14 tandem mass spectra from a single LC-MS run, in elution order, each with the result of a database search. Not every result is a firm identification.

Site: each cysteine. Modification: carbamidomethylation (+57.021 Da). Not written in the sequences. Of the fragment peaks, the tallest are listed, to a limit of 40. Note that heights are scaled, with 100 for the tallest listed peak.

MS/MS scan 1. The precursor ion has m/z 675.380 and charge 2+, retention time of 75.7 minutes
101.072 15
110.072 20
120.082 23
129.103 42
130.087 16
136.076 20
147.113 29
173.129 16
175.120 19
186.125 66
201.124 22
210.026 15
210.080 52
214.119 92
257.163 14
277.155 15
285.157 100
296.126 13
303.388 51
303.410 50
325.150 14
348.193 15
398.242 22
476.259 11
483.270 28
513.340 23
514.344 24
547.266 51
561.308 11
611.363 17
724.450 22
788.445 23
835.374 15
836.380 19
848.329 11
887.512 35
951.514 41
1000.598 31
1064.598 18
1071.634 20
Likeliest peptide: NVAIYLKPM[Oxidation]QR selected as M+1
Posterior probability: 98%
Annotated peaks: 101.072 is immonium Q | 136.076 is immonium Y | 175.120 is y1 | 186.125 is a2 | 214.119 is b2 | 257.163 is a3 | 277.155 is internal IY | 285.157 is b3 | 348.193 is internal AIY | 398.242 is b4 | 476.259 is y7^2+ | 483.270 is y4-64 | 547.266 is y4 | 561.308 is b5 | 611.363 is y5-64 | 724.450 is y6-64 | 788.445 is y6 | 887.512 is y7-64 | 951.514 is y7 | 1000.598 is y8-64 | 1064.598 is y8 | 1071.634 is y9-64

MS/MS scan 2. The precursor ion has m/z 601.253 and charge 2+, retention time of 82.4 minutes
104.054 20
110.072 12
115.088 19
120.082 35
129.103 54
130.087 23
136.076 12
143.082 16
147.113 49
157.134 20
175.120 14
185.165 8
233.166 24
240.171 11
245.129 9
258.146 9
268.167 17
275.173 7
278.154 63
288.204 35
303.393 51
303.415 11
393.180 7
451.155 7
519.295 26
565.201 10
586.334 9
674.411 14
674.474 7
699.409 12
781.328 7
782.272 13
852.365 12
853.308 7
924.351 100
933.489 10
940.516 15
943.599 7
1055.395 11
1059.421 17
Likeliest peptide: AAGNDNPFDMK plus a sodium ion in place of a proton (+21.982 Da), site not determined
Posterior probability: 90%
Annotated peaks: 104.054 is immonium M | 115.088 is a2 | 120.082 is immonium F | 129.103 is y1-18 | 130.087 is y1-17 | 143.082 is b2 | 147.113 is y1 | 245.129 is internal PF | 278.154 is y2 | 393.180 is y3 | 451.155 is b5 | 565.201 is b6 | 924.351 is b9 | 1055.395 is b10 | 1059.421 is y9

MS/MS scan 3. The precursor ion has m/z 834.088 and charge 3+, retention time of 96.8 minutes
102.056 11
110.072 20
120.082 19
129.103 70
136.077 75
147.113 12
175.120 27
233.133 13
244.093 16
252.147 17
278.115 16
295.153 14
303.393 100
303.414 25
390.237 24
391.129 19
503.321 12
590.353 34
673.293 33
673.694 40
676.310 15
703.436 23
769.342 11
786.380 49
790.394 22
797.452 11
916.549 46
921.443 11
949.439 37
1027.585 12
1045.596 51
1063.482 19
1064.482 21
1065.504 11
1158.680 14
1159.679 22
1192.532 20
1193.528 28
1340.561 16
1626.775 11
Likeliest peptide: TREGNDLYNEM[Oxidation]IEGGVISLKDK selected as M+3
Posterior probability: 98%
Annotated peaks: 102.056 is immonium E | 129.103 is y1-18 | 136.077 is immonium Y | 147.113 is y1 | 244.093 is internal NE | 278.115 is internal YN | 390.237 is y3 | 391.129 is internal NEM[Oxidation] | 503.321 is y4 | 590.353 is y5 | 673.293 is b6 | 703.436 is y6 | 786.380 is b7 | 916.549 is y9 | 921.443 is a8 | 949.439 is b8 | 1027.585 is y10-18 | 1045.596 is y10 | 1063.482 is b9 | 1064.482 is b9 iso1 | 1158.680 is y11 | 1159.679 is y11 iso1 | 1192.532 is b10 | 1193.528 is b10 iso1

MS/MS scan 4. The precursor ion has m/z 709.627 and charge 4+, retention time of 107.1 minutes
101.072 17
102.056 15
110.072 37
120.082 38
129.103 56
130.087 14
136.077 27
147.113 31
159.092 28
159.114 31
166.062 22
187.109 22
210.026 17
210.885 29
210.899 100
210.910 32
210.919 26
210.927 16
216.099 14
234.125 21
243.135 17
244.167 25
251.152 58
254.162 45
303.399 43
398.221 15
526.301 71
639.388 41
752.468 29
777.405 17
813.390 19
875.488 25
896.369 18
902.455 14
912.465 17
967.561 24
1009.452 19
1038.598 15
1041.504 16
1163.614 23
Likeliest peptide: IHFATDQVEIEVYKGDLVHEVHQK selected as M+1
Posterior probability: 90%
Annotated peaks: 101.072 is immonium Q | 102.056 is immonium E | 110.072 is immonium H | 120.082 is immonium F | 129.103 is y1-18 | 130.087 is y1-17 | 136.077 is immonium Y | 147.113 is y1 | 251.152 is b2 | 398.221 is b3 | 777.405 is y6 | 813.390 is b7 | 912.465 is b8 | 1041.504 is b9

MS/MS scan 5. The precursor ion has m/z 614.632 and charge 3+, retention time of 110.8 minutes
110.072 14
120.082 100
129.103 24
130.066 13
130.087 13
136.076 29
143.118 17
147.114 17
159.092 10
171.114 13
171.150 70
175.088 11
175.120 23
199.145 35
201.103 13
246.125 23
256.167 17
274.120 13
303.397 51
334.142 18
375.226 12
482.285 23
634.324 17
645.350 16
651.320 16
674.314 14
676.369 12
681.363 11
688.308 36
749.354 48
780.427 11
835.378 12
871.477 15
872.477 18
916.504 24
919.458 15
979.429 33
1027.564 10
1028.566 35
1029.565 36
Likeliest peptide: WRTEDFSGIDMQLDK selected as M+1
Posterior probability: 90%
Annotated peaks: 120.082 is immonium F | 129.103 is y1-18 | 130.087 is y1-17 | 147.114 is y1 | 159.092 is immonium W | 375.226 is y3 | 634.324 is y5 | 688.308 is b5 | 749.354 is y6 | 835.378 is b6 | 919.458 is y8 | 979.429 is b8

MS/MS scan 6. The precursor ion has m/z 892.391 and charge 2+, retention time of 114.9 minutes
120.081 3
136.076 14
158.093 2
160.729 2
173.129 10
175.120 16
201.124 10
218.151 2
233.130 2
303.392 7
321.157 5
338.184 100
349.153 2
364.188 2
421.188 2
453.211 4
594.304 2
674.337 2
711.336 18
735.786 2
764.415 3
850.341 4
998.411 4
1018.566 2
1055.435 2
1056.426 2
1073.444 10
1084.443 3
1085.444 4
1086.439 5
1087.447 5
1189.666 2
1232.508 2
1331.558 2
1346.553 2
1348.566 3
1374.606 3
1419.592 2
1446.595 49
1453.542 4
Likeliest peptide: SLLPYDQMTMEDYR plus a sodium ion in place of a proton (+21.982 Da), site not determined
Posterior probability: 40%
Annotated peaks: 136.076 is immonium Y | 158.093 is y1-17 | 173.129 is a2 | 175.120 is y1 | 201.124 is b2 | 321.157 is y2-17 | 338.184 is y2 | 453.211 is y3 | 711.336 is b6 | 735.786 is y11^2+ | 1055.435 is y8-18 | 1056.426 is y8-17 | 1073.444 is y8 | 1331.558 is b11 | 1446.595 is b12 | 1453.542 is y11-17

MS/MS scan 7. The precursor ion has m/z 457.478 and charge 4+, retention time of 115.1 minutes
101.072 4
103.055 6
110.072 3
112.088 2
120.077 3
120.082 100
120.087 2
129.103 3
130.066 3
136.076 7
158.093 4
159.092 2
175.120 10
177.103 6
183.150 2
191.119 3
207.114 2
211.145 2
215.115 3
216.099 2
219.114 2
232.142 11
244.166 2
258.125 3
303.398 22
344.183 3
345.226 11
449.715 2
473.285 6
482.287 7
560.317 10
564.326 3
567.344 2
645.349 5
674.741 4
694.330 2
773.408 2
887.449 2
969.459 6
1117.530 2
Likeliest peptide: WAYNLSGFNQYGLHR selected as M+1
Posterior probability: 90%
Annotated peaks: 101.072 is immonium Q | 110.072 is immonium H | 112.088 is immonium R-17 | 120.082 is immonium F | 136.076 is immonium Y | 158.093 is y1-17 | 159.092 is immonium W | 175.120 is y1 | 258.125 is b2 | 482.287 is y4 | 645.349 is y5 | 773.408 is y6 | 887.449 is y7

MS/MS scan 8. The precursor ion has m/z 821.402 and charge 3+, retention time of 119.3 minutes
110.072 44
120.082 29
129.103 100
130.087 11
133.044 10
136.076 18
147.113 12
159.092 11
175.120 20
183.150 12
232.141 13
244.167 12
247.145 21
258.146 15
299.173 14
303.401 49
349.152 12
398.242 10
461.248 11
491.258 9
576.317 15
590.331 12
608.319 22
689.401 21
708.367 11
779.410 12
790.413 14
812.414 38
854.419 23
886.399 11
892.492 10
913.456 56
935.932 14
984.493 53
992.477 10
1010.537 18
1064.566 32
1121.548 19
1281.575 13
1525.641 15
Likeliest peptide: KYNALVFVDECHATGFFGATGR selected as M+2
Posterior probability: 99%
Annotated peaks: 110.072 is immonium H | 120.082 is immonium F | 133.044 is immonium C(cam) | 136.076 is immonium Y | 175.120 is y1 | 232.141 is y2 | 247.145 is internal VF | 299.173 is internal NAL | 349.152 is internal YNA | 398.242 is internal NALV | 461.248 is y5 | 590.331 is b5 | 608.319 is y6 | 689.401 is b6 | 812.414 is y8 | 886.399 is y16^2+ | 913.456 is y9 | 935.932 is y17^2+ | 984.493 is y10 | 992.477 is y18^2+ | 1121.548 is y11 | 1281.575 is y12 | 1525.641 is y14

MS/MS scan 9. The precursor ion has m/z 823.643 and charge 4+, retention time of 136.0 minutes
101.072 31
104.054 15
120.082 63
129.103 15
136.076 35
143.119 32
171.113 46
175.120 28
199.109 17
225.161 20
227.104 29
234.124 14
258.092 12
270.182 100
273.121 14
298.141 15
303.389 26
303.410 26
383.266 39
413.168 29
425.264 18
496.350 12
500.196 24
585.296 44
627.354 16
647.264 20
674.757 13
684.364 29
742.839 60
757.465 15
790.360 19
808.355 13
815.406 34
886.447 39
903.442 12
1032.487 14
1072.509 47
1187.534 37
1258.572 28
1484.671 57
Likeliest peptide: GLVILNFPCNQFGSQMPEADGEAMVCHLR selected as M+1
Posterior probability: 95%
Annotated peaks: 101.072 is immonium Q | 104.054 is immonium M | 120.082 is immonium F | 143.119 is a2 | 171.113 is b2 | 175.120 is y1 | 199.109 is internal PE-28 | 227.104 is internal PE | 258.092 is internal PC | 270.182 is b3 | 273.121 is internal GSQ | 298.141 is internal PEA | 383.266 is b4 | 413.168 is internal PEAD | 425.264 is y3 | 496.350 is b5 | 500.196 is internal PCNQ | 585.296 is y4 | 647.264 is internal PCNQF | 684.364 is y5 | 742.839 is y13^2+ | 757.465 is b7 | 808.355 is y14^2+ | 815.406 is y6 | 886.447 is y7 | 1072.509 is y9 | 1187.534 is y10 | 1258.572 is y11 | 1484.671 is y13

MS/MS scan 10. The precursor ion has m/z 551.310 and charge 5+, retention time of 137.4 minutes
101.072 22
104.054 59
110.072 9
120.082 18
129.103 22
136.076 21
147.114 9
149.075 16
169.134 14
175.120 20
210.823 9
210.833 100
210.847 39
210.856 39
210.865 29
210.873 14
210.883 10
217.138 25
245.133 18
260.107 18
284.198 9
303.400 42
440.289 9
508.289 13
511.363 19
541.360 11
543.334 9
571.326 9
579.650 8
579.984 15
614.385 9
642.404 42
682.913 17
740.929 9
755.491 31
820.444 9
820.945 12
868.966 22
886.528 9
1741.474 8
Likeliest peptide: VKGILMLMQPCDHIIEIAFPLRR selected as M+2
Posterior probability: 85%
Annotated peaks: 101.072 is immonium Q | 104.054 is immonium M | 110.072 is immonium H | 120.082 is immonium F | 175.120 is y1 | 284.198 is internal GIL | 511.363 is b5 | 541.360 is y4 | 579.650 is y14^3+ | 579.984 is y14^3+ iso1 | 614.385 is y10^2+ | 642.404 is b6 | 682.913 is y11^2+ | 755.491 is b7 | 820.444 is y13^2+ | 820.945 is y13^2+ iso1 | 868.966 is y14^2+ | 886.528 is b8

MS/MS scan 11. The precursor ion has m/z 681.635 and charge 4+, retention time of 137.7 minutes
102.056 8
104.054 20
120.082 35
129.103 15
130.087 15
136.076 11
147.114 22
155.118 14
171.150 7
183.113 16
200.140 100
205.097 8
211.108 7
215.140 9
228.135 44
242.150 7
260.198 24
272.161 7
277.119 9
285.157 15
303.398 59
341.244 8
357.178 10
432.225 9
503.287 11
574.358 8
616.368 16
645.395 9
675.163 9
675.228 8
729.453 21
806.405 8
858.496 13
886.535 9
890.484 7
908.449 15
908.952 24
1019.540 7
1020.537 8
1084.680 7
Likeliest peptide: TGIATLTMNRPPVNGLNLELLQDLK selected as M+2
Posterior probability: 75%
Not ruled out: TGIATLTMNRPPVN[Deamidated]GLNLELLQDLK selected as M+1 - 10%
The 1 Da shift has two readings: isotope or deamidation.
Annotated peaks (best match): 102.056 is immonium E | 104.054 is immonium M | 129.103 is y1-18 | 130.087 is y1-17 | 147.114 is y1 | 242.150 is internal GIA | 260.198 is y2 | 272.161 is b3 | 285.157 is internal NGL | 357.178 is internal NLE | 503.287 is y4 | 616.368 is y5 | 729.453 is y6 | 858.496 is y7

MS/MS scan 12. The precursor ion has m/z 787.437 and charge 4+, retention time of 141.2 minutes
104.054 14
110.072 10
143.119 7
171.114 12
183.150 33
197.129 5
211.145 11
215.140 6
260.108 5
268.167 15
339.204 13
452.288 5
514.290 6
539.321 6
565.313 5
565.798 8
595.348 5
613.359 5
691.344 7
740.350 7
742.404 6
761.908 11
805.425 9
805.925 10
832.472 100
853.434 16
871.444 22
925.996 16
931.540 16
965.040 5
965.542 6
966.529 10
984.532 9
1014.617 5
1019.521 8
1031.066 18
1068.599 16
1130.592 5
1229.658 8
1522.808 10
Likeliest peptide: ITVAEVEEIVPIGALSPDEIHVPGIYINR selected as M+3
Posterior probability: 99%
Annotated peaks: 110.072 is immonium H | 143.119 is internal VA-28 | 171.114 is internal VA | 183.150 is internal PI-28 | 197.129 is b2-18 | 211.145 is internal PI | 215.140 is b2 | 268.167 is internal PIG | 339.204 is internal PIGA | 452.288 is internal PIGAL | 514.290 is b5 | 539.321 is internal PIGALS | 565.313 is y4 | 595.348 is b6-18 | 613.359 is b6 | 691.344 is internal PDEIHV | 742.404 is b7 | 761.908 is y13^2+ | 805.425 is y14^2+ | 805.925 is y14^2+ iso1 | 832.472 is y7 | 853.434 is b8-18 | 871.444 is b8 | 925.996 is y17^2+ | 931.540 is y8 | 984.532 is b9 | 1031.066 is y19^2+ | 1068.599 is y9 | 1522.808 is y13

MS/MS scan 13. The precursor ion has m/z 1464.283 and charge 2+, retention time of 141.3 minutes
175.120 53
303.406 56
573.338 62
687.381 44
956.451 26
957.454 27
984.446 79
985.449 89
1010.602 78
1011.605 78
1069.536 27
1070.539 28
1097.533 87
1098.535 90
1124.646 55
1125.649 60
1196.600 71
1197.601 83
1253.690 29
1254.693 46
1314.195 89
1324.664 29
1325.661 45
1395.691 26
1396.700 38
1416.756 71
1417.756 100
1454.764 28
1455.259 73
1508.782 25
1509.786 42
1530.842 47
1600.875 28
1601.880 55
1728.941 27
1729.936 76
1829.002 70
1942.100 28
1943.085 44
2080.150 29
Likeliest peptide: LGEPSEYAHLVQAIYENPLLNGEVIR selected as M+3
Posterior probability: 90%
Annotated peaks: 175.120 is y1 | 573.338 is y5 | 687.381 is y6 | 956.451 is a9 | 957.454 is a9 iso1 | 984.446 is b9 | 985.449 is b9 iso1 | 1010.602 is y9 | 1011.605 is y9 iso1 | 1069.536 is a10 | 1070.539 is a10 iso1 | 1097.533 is b10 | 1098.535 is b10 iso1 | 1124.646 is y10 | 1125.649 is y10 iso1 | 1196.600 is b11 | 1197.601 is b11 iso1 | 1253.690 is y11 | 1254.693 is y11 iso1 | 1324.664 is b12 | 1325.661 is b12 iso1 | 1395.691 is b13 | 1396.700 is b13 iso1 | 1416.756 is y12 | 1417.756 is y12 iso1 | 1508.782 is b14 | 1509.786 is b14 iso1 | 1600.875 is y14 | 1601.880 is y14 iso1 | 1728.941 is y15 | 1729.936 is y15 iso1

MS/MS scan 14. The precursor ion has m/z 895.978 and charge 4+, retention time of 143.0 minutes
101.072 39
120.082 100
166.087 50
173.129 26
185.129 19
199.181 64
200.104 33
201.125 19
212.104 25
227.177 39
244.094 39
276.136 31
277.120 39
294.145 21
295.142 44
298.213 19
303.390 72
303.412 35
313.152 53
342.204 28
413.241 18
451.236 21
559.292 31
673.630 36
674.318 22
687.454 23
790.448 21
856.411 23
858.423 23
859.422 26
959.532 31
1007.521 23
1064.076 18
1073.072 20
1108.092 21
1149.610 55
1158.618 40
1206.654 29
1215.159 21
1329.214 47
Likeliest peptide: IIDAYNRIPGPSVVHPWEVATLIDPNTFVAQF selected as M+1
Posterior probability: 85%
Annotated peaks: 101.072 is immonium Q | 120.082 is immonium F | 166.087 is y1 | 199.181 is a2 | 200.104 is internal AQ | 212.104 is internal PN | 227.177 is b2 | 276.136 is y2-18 | 277.120 is y2-17 | 294.145 is y2 | 295.142 is internal PNT-18 | 313.152 is internal PNT | 342.204 is b3 | 413.241 is b4 | 559.292 is internal PNTFV | 959.532 is b8 | 1108.092 is b20^2+ | 1149.610 is b21-18^2+ | 1158.618 is b21^2+ | 1206.654 is b22-17^2+ | 1215.159 is b22^2+ | 1329.214 is b24^2+

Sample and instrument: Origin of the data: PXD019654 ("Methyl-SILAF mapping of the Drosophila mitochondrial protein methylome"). Organism: Drosophila melanogaster. The study maps mitochondrial protein methylation in Drosophila larvae using stable isotope labelling of amino acids in flies (methyl-SILAF) on holidic food. These runs appear to test whether folate species contribute methyl groups to proteins: larvae were fed heavy-labelled serine and total lysates were compared with a background run. The peptides come from proteins digested with trypsin. Fragmentation technique: HCD.